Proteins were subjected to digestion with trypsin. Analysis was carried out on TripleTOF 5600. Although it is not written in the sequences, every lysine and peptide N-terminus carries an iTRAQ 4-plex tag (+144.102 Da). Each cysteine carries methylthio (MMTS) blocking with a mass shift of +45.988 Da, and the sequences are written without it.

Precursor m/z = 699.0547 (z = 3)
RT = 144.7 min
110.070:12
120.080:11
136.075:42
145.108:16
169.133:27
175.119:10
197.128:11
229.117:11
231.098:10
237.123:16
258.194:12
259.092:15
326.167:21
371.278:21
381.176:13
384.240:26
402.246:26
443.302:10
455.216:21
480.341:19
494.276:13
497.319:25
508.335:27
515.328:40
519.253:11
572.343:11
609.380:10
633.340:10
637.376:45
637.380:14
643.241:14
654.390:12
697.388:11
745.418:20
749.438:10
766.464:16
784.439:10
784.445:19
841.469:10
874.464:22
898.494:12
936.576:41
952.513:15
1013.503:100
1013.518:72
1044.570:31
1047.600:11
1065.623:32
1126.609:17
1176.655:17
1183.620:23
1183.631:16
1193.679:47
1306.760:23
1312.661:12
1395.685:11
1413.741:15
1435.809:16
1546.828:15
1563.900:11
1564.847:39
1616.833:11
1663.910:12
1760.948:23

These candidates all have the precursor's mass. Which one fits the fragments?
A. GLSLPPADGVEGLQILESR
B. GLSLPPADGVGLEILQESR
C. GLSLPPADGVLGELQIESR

The peptide is GLSLPPADGVGLEILQESR (B). Matches among the b and y ions: 6 for A, 9 for B and 7 for C.

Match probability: 98%
Peak annotations:
145.108 intact tag
175.119 y1
381.176 int PPAD
384.240 b3-H2O
402.246 b3
494.276 y8++
497.319 b4-H2O
515.328 b4
519.253 y4
745.418 y6
874.464 y7
952.513 b9
1044.570 y9
1126.609 y10-NH3
1183.631 y11-NH3
Another precursor seems to contribute: IIHEFGGDIGETYGVPVEEIQEGIKYGVR (5+), giving b2 371.278, b3 508.335, b4 637.376, y5 766.464, b5 784.445, b6 841.469, b7 898.494, y7 936.576, b8 1013.518, b10 1183.620, y9 1193.679, y10 1306.760, b11 1312.661, y12 1564.847, y13 1663.910